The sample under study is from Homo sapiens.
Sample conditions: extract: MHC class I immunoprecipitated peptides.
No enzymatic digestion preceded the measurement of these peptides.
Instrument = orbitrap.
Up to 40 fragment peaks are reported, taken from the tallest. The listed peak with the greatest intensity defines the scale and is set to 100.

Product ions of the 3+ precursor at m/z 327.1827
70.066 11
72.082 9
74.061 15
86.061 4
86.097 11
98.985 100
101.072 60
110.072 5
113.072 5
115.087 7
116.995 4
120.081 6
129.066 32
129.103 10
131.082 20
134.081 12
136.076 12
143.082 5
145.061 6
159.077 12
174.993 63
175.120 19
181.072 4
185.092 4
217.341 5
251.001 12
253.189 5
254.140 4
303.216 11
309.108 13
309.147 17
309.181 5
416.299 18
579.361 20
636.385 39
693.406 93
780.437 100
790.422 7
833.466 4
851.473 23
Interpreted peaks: y1+ +R = 175.120; y2+ +K = 303.216; y3+ +I = 416.299; y4+ +Y = 579.361; y5+ +G = 636.385; y6+ +G = 693.406; y7+ +S = 780.437; y8+ +A = 851.473; b2+ +GA = 129.066; y8-H2O+ = 833.466; a2+ = 101.072; int(AA-CO) = 115.087; int(AS-CO) = 131.082; int(AA) = 143.082; int(SG) = 145.061; int(AS) = 159.077; immonium L/I = 86.097; immonium Y = 136.076
Top candidate: GAASGGYIKR - 0.99
Modified residues: none | Formula: C42H70N14O13 | Error: +1.6 ppm | Organism: Homo sapiens | Precursor neutral mass: 978.526 Da | Order not shown by the fragments: G1-A2